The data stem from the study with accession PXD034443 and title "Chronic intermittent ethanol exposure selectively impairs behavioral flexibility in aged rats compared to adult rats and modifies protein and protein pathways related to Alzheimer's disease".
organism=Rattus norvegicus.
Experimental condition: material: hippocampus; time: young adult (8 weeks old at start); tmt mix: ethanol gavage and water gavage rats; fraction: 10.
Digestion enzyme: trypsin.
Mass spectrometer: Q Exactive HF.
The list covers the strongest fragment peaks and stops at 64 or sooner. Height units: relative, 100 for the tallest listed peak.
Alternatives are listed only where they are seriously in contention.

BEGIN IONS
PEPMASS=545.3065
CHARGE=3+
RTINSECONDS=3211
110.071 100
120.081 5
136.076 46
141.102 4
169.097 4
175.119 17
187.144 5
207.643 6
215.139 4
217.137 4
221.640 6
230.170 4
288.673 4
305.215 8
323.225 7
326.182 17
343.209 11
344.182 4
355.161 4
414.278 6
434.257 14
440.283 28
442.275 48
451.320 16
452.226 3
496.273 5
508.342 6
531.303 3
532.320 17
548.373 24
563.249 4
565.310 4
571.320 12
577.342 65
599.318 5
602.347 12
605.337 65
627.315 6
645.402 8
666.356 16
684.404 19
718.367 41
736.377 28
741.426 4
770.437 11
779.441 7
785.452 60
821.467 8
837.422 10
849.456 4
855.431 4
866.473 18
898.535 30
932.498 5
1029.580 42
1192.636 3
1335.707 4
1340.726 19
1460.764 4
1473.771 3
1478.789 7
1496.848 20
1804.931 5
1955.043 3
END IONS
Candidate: [+304.2071]-HYMITLEVPAR
Confidence: confident
Calculated mass: 1632.8982 Da
Precursor error: -0.3 ppm
Intensity explained: 67%
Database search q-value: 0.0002
Source protein: Mitochondrial chaperone BCS1 (Bcs1l, A6JVV4)
Protein's organism: Rattus norvegicus
Measured neutral mass: 1632.898 Da
Order not shown by the fragments: P9-A10
Fragment annotation: Imm-H at 110.071, a2 at 577.342, b2 at 605.337, y7 at 785.452, b1 at 442.275, Imm-Y at 136.076, y9 at 1029.580, b3-18 at 718.367, y8 at 898.535, b3 at 736.377, y6 at 684.404, y1 at 175.119, y3-17 at 326.182, y5 at 571.320, y3 at 343.209, whole tag at 305.215, a4 at 821.467, a1 at 414.278, b1(2+) at 221.640, b5-18 at 932.498, int. IT-28 at 187.144, b4 at 849.456, int. PA at 169.097, int. IT at 215.139, int. TLE at 344.182, int. PA-28 at 141.102, b7 at 1192.636